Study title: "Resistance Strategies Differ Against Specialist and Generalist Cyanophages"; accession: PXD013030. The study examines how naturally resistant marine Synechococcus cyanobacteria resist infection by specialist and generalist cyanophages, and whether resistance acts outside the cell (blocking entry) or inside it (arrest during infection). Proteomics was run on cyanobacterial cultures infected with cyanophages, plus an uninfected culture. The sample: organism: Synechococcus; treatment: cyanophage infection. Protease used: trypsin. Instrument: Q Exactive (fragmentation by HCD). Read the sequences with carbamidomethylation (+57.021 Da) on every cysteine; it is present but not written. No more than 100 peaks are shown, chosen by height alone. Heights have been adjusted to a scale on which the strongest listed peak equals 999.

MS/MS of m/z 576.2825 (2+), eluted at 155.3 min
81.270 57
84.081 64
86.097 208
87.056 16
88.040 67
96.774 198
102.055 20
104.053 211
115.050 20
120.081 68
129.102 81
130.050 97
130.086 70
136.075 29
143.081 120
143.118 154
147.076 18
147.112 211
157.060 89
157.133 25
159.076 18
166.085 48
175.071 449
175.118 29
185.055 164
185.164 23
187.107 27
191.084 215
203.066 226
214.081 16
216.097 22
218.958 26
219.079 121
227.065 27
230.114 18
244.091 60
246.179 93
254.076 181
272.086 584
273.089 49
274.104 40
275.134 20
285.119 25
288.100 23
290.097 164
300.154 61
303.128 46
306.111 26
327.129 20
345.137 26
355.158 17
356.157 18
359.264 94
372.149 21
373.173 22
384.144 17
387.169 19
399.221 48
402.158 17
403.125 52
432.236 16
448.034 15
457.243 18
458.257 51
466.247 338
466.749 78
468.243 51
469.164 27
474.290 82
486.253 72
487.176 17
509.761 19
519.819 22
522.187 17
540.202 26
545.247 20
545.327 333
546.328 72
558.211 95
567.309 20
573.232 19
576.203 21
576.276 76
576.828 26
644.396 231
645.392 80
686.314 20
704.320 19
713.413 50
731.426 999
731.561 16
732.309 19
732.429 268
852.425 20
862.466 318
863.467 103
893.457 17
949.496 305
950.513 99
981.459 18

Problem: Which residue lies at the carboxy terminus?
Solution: Lysine (K)

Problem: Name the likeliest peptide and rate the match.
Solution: DSSMSVADLVK
ID confidence: 0.99

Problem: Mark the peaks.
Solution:
84.081 → imm. K-NH3
86.097 → imm. L/I
88.040 → a1
104.053 → imm. M
129.102 → y1-H2O
130.086 → y1-NH3
147.112 → y1
175.071 → a2
185.055 → b2-H2O
187.107 → int. SV
191.084 → int. SM-CO
203.066 → b2
219.079 → int. SM
246.179 → y2
272.086 → b3-H2O
273.089 → b3-H2O isotope
288.100 → int. SSM-H2O
290.097 → b3
300.154 → int. ADL
306.111 → int. SSM
359.264 → y3
373.173 → int. SVAD
399.221 → int. VADL
403.125 → b4-H2O
466.247 → y9-H2O++
466.749 → y9-H2O++ isotope
474.290 → y4
509.761 → y10-H2O++
545.327 → y5
546.328 → y5 isotope
644.396 → y6
713.413 → y7-H2O
731.426 → y7
732.429 → y7 isotope
862.466 → y8
863.467 → y8 isotope
949.496 → y9

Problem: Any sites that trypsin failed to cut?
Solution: The peptide contains none.

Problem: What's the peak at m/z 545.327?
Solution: m/z 545.327 is due to y5, that is, the last 5 residues (ADLVK), charge 1+.

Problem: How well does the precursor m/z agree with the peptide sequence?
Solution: The expected m/z is 576.2843, making the error -3.1 ppm.

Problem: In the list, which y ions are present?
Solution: y1, y2, y3, y4, y5, y6, y7, y8 and y9.